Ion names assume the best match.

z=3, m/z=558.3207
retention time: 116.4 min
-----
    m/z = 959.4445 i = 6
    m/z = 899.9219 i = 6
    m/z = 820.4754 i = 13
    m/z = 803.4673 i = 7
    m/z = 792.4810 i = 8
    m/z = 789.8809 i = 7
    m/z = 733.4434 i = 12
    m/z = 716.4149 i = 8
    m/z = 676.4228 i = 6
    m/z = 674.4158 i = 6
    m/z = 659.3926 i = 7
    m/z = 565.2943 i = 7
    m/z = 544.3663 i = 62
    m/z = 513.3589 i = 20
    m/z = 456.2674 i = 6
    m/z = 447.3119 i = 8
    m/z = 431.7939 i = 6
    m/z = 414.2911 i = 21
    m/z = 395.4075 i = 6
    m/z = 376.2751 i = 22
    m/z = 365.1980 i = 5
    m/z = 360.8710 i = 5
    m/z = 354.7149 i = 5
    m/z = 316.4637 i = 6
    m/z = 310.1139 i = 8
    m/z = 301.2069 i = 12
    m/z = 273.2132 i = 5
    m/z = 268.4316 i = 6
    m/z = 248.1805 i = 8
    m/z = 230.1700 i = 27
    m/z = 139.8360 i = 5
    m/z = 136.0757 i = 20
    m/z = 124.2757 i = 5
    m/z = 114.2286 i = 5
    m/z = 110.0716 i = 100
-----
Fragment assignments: y1+ (376.28), y2+ (447.31), y3+ (544.37), y4+ (659.39), y5+ (716.41), b1+ (301.21), b2+ (414.29), b3+ (513.36), b4+ (676.42), b5+ (733.44), b6+ (820.48), b9++ (565.29), a1+ (273.21), a6+ (792.48), int. HGD (310.11), H immonium (110.07), Y immonium (136.08), cleaved tag (230.17)
Plausible peptides:
* (tmt)-ALVYGSHGDPAK(tmt)	99%
PTMs: a TMT 6/10/11-plex tag on the N-terminus and a TMT 6/10/11-plex tag on K12; Molecular formula: C70[13C]8H123N17[15N]2O21; Monoisotopic mass: 1671.9350 Da; Precursor error: +3.1 ppm; Explained intensity: 79%; Backbone bonds with an ion: 11 of 11; Protein: Enoyl-[acyl-carrier-protein] reductase, mitochondrial (MECR, U3KN23); Protein's organism: Oryctolagus cuniculus; Precursor neutral mass: 1671.940 Da; Order taken from the database: none

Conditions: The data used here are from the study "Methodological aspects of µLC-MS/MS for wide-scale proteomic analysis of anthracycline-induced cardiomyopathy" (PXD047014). The sample was sourced from Oryctolagus cuniculus. Experimental condition: strain: New Zealand White; material: left ventricular myocardium; tmt channels: daunorubicin-treated and saline control, 3 animals each. Protease for the digest: trypsin. Instrument: Q Exactive; fragmentation: HCD.